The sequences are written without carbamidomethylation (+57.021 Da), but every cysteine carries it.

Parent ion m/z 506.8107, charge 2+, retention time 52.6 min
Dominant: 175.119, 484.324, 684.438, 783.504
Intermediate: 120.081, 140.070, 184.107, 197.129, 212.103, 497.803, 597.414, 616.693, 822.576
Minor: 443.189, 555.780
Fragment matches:
y1 175.119
internal-PV 197.129
b2-H2O 212.103
y4 484.324
prec-H2O++ 497.803
y5 597.414
y6 684.438
y7 783.504
Possible identities:
- QTVSLPVLR, 99%
Molecular formula: C45H81N13O13
Mass error: -0.8 ppm
Share of listed intensity explained: 79%
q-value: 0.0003
Residues whose order the peaks leave open: Q1-T2, P6-L8

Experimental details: Organism(s): Bacillus amyloliquefaciens. Proteolysis was carried out with trypsin. Which instrument? Q Exactive.